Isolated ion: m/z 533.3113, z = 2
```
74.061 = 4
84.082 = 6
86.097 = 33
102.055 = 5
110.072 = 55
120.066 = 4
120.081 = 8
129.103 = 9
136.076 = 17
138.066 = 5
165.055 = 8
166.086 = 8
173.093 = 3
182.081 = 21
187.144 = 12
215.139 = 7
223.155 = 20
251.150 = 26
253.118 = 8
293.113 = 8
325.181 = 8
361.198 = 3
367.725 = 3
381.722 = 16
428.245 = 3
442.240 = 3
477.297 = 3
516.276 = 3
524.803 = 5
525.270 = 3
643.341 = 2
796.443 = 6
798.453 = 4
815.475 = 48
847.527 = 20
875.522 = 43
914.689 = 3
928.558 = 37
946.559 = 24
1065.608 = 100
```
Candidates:
1) HLQNRLIAT (prob. 0.99)
Mods: none
Elemental formula: C46H80N16O13
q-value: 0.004
Neutral mass: 1064.608 Da
What each peak is:
```
74.061 = 4 <T immonium>
84.082 = 6 <?>
86.097 = 33 <L/I immonium>
102.055 = 5 <y1-H2O>
110.072 = 55 <H immonium>
120.066 = 4 <y1>
120.081 = 8 <?>
129.103 = 9 <?>
136.076 = 17 <?>
138.066 = 5 <?>
165.055 = 8 <?>
166.086 = 8 <?>
173.093 = 3 <y2-H2O>
182.081 = 21 <?>
187.144 = 12 <?>
215.139 = 7 <?>
223.155 = 20 <a2>
251.150 = 26 <b2>
253.118 = 8 <?>
293.113 = 8 <?>
325.181 = 8 <b5(2+)>
361.198 = 3 <b3-H2O>
367.725 = 3 <?>
381.722 = 16 <b6(2+)>
428.245 = 3 <?>
442.240 = 3 <?>
477.297 = 3 <?>
516.276 = 3 <?>
524.803 = 5 <precursor-NH3(2+)>
525.270 = 3 <?>
643.341 = 2 <?>
796.443 = 6 <?>
798.453 = 4 <y7-NH3>
815.475 = 48 <y7>
847.527 = 20 <a7>
875.522 = 43 <b7>
914.689 = 3 <?>
928.558 = 37 <y8>
946.559 = 24 <b8>
1065.608 = 100 <?>
```

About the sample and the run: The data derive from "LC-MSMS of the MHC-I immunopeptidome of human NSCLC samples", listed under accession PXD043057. Source organism: Homo sapiens. Recorded for this sample: material: lung tumor tissue; clinical group: non-small cell lung carcinoma; extract: MHC class I immunoprecipitation (W6/32), eluted peptides. Proteolytic digestion was not part of the sample preparation. Which instrument? orbitrap.